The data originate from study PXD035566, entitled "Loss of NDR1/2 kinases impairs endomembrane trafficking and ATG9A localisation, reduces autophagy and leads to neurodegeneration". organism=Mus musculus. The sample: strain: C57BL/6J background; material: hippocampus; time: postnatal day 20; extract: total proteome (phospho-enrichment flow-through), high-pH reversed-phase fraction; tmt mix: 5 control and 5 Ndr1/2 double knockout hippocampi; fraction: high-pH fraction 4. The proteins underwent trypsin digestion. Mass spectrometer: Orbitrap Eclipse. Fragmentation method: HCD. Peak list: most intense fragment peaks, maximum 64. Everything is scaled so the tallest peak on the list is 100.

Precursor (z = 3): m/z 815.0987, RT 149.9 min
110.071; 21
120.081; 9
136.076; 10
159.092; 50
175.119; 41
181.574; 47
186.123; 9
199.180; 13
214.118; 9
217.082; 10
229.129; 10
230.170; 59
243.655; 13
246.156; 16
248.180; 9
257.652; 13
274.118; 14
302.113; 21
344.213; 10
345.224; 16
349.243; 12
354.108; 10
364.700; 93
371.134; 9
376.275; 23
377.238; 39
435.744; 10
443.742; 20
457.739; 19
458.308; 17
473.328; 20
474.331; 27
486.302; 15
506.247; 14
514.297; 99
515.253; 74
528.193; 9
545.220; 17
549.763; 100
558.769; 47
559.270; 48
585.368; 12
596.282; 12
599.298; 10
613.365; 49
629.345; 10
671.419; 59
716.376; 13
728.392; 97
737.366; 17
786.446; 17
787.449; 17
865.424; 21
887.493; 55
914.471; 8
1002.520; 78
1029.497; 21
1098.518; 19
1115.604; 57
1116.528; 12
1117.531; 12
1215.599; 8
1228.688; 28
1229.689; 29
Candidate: (tmt)-FHVDWDSVLIDTDNVIVAR (firm)
Modified residues: a TMT 6/10/11-plex tag on the N-terminus
Calculated mass: 2442.2746 Da
Precursor mass error: -0.1 ppm
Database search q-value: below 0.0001
Protein: Inactive dipeptidyl peptidase 10 (Dpp10, Q6NXK7)
Precursor neutral mass: 2442.274 Da
Residues whose order the peaks leave open: N14-V15
Peak identities: {"110.07": "imm H", "120.08": "imm F", "159.09": "imm W", "175.12": "y1", "186.12": "int. NV-CO", "214.12": "int. NV", "217.08": "int. DT", "229.13": "y2-NH3", "230.17": "cleaved tag", "246.16": "y2", "257.65": "b2++", "274.12": "int. DW-CO", "302.11": "int. DW", "345.22": "y3", "349.24": "a1", "364.70": "b4++", "377.24": "b1", "457.74": "b5++", "458.31": "y4", "486.30": "a2", "506.25": "b6-H2O++", "514.30": "b2", "515.25": "b6++", "549.76": "b7-H2O++", "558.77": "b7++", "559.27": "b7++ M+1", "585.37": "a3", "599.30": "b8-H2O++", "613.37": "b3", "671.42": "y6", "728.39": "b4", "786.45": "y7", "887.49": "y8", "914.47": "b5", "1002.52": "y9", "1029.50": "b6", "1098.52": "b7-H2O", "1115.60": "y10", "1116.53": "b7", "1117.53": "b7 M+1", "1215.60": "b8", "1228.69": "y11", "1229.69": "y11 M+1"}